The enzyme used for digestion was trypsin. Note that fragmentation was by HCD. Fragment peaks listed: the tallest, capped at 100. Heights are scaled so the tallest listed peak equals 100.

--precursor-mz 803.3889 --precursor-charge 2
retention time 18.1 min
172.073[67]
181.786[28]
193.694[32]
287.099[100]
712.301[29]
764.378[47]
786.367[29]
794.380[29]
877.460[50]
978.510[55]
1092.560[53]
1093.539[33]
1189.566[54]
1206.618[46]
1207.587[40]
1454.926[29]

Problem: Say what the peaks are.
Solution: 764.38 y7; 877.46 y8; 978.51 y9; 1092.56 y10; 1206.62 y11; 172.07 b2; 287.10 b3; 1189.57 y11-NH3; 712.30 b7-NH3; 794.38 parent-H2O^2

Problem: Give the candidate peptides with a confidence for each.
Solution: NGDLNNTLTESDGKK
How sure: 99%

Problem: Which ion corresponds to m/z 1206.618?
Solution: m/z 1206.618: y11, the last 11 residues (NNTLTESDGKK), charge 1+.

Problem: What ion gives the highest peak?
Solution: The peak at m/z 287.099 belongs to b3, i.e. the first 3 residues (NGD), charge 1+.

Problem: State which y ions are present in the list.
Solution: y7, y8, y9, y10 and y11.

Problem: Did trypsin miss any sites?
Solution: 1 missed: after K14.